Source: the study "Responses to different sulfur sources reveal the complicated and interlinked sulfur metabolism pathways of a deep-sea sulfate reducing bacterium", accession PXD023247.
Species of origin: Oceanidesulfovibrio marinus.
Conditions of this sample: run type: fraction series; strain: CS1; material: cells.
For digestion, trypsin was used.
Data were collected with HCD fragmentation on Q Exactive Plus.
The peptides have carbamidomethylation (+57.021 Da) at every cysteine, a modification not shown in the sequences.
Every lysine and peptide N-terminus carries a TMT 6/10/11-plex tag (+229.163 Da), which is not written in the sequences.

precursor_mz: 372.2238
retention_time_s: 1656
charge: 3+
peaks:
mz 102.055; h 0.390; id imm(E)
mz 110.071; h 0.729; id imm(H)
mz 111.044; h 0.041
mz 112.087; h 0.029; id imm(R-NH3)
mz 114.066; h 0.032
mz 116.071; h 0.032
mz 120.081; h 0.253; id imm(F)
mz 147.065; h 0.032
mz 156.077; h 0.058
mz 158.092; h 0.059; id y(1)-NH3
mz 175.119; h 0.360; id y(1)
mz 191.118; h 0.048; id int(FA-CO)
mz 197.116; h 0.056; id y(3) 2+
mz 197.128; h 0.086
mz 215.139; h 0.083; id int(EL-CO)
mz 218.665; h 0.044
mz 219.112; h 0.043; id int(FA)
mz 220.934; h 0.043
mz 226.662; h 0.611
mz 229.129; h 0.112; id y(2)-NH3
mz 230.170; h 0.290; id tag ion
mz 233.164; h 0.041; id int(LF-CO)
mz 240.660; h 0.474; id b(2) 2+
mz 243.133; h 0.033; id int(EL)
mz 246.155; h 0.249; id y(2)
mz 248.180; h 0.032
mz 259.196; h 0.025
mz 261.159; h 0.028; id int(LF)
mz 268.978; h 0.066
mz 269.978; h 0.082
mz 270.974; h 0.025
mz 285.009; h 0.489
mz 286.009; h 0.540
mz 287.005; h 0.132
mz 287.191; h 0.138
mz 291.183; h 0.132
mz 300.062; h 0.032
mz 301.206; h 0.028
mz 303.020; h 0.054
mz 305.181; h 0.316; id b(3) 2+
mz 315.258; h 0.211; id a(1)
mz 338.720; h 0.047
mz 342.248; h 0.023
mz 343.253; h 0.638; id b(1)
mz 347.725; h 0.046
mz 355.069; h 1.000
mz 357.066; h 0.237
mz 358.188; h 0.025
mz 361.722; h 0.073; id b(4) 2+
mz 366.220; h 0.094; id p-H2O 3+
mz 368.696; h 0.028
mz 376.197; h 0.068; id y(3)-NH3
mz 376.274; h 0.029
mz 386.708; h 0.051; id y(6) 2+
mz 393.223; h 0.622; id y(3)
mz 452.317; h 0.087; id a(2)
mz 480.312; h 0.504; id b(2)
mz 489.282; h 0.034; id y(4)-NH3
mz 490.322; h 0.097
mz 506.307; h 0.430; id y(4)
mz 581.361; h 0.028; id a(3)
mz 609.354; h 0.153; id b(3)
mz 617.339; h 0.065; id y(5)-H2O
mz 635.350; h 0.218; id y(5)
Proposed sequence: IHELFAR (99%)
Modified residues: only the fixed ones
Calculated mass: 1113.6498 Da
Error: -0.2 ppm
Matched intensity: 62%
Backbone bonds with an ion: 6 of 6
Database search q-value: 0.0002